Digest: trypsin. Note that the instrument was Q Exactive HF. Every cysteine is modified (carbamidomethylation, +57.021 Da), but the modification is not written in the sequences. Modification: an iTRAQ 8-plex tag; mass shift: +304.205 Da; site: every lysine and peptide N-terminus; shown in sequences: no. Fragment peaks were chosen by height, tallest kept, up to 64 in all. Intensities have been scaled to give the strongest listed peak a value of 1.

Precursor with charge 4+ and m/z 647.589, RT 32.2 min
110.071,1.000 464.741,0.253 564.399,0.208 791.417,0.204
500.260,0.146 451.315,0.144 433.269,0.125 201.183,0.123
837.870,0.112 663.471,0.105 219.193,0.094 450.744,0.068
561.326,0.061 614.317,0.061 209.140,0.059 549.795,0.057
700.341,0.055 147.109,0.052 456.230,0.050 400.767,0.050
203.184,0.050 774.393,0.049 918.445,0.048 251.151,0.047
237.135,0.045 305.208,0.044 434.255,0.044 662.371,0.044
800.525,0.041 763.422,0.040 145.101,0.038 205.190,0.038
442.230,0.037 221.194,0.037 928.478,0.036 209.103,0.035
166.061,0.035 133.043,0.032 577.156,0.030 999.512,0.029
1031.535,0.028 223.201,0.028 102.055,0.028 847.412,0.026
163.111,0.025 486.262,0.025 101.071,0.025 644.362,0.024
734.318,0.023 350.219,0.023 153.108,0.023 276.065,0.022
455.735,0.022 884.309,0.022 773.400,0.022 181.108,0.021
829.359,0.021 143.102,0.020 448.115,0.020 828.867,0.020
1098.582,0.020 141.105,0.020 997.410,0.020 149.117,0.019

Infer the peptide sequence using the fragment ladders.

Precursor m/z 647.589, charge 4+, neutral mass 2586.327 Da.

With water plus a proton (19.018) as the starting point, the y ladder from the C-terminus reads:
y1 451.315: +432.297 = K(+304.21)
y2 564.399: +113.084 = L/I
y3 663.471: +99.072 = V
y4 800.525: +137.054 = H
The whole peptide (MH+) lies 1786.81 above the last y ion, matching a stretch of undetermined residues

We read the b series from the N-terminus, starting from a proton (1.007):
b1 433.269: +432.262 = Q with the terminal +304.21
b2 561.326: +128.057 = Q
b3 662.371: +101.045 = T
b4 791.417: +129.046 = E
b5 928.478: +137.061 = H
b6 999.512: +71.034 = A
b7 1098.582: +99.070 = V

From b 1098.582, y 800.525 and the neutral mass: 689.23 = a stretch of undetermined residues

So far the sequence reads QQTEHAV<689.23>HVLK, with masses in place of the unread parts. Mass does not tell L from I, so L stands for either.

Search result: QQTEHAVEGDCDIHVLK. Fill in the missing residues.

689.23 Da is EGDC[Carbamidomethyl]DI, whose residues add up to 689.233.
The whole peptide comes to 2586.332 Da, against 2586.327 measured.

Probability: 0.99
Assignments: 101.07 -> imm Q, 102.06 -> imm E, 110.07 -> imm H, 133.04 -> imm C(cam), 181.11 -> int. HA-CO, 209.10 -> int. HA, 209.14 -> int. HV-CO, 237.14 -> int. HV, 251.15 -> int. IH, 276.07 -> int. DC, 305.21 -> y5+++, 350.22 -> int. IHV, 400.77 -> y4++, 433.27 -> b1+, 448.12 -> int. GDCD, 451.32 -> y1+, 455.74 -> b5-H2O++, 456.23 -> b5-NH3++, 464.74 -> b5++, 500.26 -> b6++, 549.80 -> b7++, 561.33 -> b2+, 564.40 -> y2+, 614.32 -> b8++, 644.36 -> b3-H2O+, 662.37 -> b3+, 663.47 -> y3+, 700.34 -> b10++, 763.42 -> a4+, 773.40 -> b4-H2O+, 774.39 -> b4-NH3+, 791.42 -> b4+, 800.53 -> y4+, 828.87 -> b12-H2O++, 829.36 -> b12-NH3++, 837.87 -> b12++, 928.48 -> b5+, 999.51 -> b6+, 1098.58 -> b7+